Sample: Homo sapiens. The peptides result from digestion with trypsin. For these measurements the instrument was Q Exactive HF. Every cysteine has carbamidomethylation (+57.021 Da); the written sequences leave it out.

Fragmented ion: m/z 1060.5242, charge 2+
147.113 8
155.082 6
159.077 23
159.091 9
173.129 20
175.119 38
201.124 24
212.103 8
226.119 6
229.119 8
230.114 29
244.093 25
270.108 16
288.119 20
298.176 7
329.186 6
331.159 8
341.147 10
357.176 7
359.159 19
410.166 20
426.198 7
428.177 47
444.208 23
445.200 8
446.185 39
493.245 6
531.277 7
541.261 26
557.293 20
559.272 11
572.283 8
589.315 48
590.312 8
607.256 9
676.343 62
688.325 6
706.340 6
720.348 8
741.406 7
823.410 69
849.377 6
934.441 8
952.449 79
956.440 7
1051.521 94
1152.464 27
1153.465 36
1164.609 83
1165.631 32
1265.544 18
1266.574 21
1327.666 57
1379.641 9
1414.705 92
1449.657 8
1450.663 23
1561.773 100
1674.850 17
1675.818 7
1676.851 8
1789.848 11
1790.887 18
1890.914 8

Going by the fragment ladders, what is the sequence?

The neutral mass of the precursor (m/z 1060.5242, 2+) is 2119.034 Da.

y ladder, read from the C-terminal end, beginning with water plus a proton (19.018):
y1 175.119: +156.101 = R
y? 589.315: +414.196 = a gap of unknown composition
y? 676.343: +87.028 = S
y? 823.410: +147.067 = F
y? 952.449: +129.039 = E
y? 1051.521: +99.072 = V
y? 1164.609: +113.088 = L/I
y? 1327.666: +163.057 = Y
y? 1414.705: +87.039 = S
y? 1561.773: +147.068 = F
y? 1674.850: +113.077 = L/I
y? 1890.914: +216.064 = tentatively D + T, or E + S, order unknown
Gap from the last y ion to MH+: 229.13 = tentatively K + T, order unknown

b series, N-terminal residue first, counted from a proton (1.007):
b2 159.077: +158.070 = tentatively A + S, or G + T, order unknown
b3 230.114: +71.037 = A
b4 331.159: +101.045 = T
b5 446.185: +115.026 = D
b6 559.272: +113.087 = L/I
b7 706.340: +147.068 = F
b9 956.440: +250.100 = tentatively S + Y, order unknown

Sequence with mass gaps: {158.070}ATDLFSYLVEFS{414.196}R. Mass does not tell L from I, so L stands for either.

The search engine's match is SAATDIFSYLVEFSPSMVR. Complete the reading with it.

- SA: calculated 158.069, observed 158.070
- PSMV: calculated 414.194, observed 414.196
The whole peptide comes to 2119.030 Da, against 2119.034 measured.

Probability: 0.99
Peak identities:
| m/z | ion |
|---|---|
| 1561.773 | y13 |
| 1051.521 | y9 |
| 1414.705 | y12 |
| 1164.609 | y10 |
| 952.449 | y8 |
| 823.410 | y7 |
| 676.343 | y6 |
| 1327.666 | y11 |
| 589.315 | y5 |
| 428.177 | b5-H2O |
| 446.185 | b5 |
| 175.119 | y1 |
| 230.114 | b3 |
| 541.261 | b6-H2O |
| 201.124 | int. DI-CO |
| 159.077 | b2 |
| 288.119 | int. ATD |
| 1674.850 | y14 |
| 270.108 | int. ATD-H2O |
| 559.272 | b6 |
| 1789.848 | y15 |
| 331.159 | b4 |
| 572.283 | y5-NH3 |
| 212.103 | b3-H2O |
| 229.119 | int. DI |
| 934.441 | y8-H2O |
| 1890.914 | y16 |
| 531.277 | a6 |
| 956.440 | b9 |
| 688.325 | b7-H2O |
| 706.340 | b7 |